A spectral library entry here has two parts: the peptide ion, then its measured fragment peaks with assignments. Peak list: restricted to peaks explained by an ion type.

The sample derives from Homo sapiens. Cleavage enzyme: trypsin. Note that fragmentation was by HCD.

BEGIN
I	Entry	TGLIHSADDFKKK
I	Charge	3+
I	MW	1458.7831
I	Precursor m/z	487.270
Peak, Mass, intensity, label
1, 110.072, 53, imm(H)
2, 120.081, 14, imm(F)
3, 129.103, 100, y1-H2O
4, 130.087, 20, y1-NH3
5, 131.082, 9, a2
6, 147.113, 22, y1
7, 159.077, 10, b2
8, 257.198, 6, y2-H2O
9, 272.163, 7, b3
10, 275.209, 8, y2
11, 275.690, 2, y4++
12, 529.277, 5, y9-H2O++
13, 538.284, 11, y9++
14, 550.374, 5, y4
15, 938.495, 7, y8
END
Match confidence: confident

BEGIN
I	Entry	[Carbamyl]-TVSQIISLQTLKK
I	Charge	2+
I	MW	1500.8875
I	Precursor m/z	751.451
Peak, Mass, intensity, label
1, 147.113, 14, y1
2, 201.122, 14, internal IS
3, 216.098, 33, internal SQ
4, 226.119, 71, b2-H2O
5, 313.149, 22, b3-H2O
6, 331.160, 14, b3
7, 427.294, 13, internal IISL
8, 441.205, 13, b4-H2O
9, 459.218, 33, b4
10, 572.306, 33, b5
11, 617.389, 15, y5
12, 629.887, 16, y11++
13, 730.469, 13, y6
14, 817.516, 73, y7
15, 930.601, 100, y8
16, 1043.683, 62, y9
17, 1171.738, 37, y10
18, 1258.775, 18, y11
END
Match confidence: confident

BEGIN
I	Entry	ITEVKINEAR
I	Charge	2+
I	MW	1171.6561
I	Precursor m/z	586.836
Peak, Mass, intensity, label
1, 102.056, 15, imm(E)
2, 175.120, 59, y1
3, 187.145, 39, a2
4, 197.129, 63, b2-H2O
5, 203.103, 15, internal TE-CO
6, 213.088, 13, internal TE-H2O
7, 215.140, 38, b2
8, 228.171, 15, internal VK
9, 231.098, 38, internal TE
10, 246.157, 61, y2
11, 326.172, 44, b3-H2O
12, 344.181, 10, b3
13, 365.713, 22, y6++
14, 415.251, 20, y7++
15, 470.764, 20, y8-H2O++
16, 489.242, 45, y4
17, 530.294, 32, y9++
18, 554.320, 48, b5-NH3
19, 602.327, 96, y5
20, 730.423, 100, y6
21, 829.490, 56, y7
22, 958.534, 46, y8
23, 1059.581, 17, y9
END
Match confidence: confident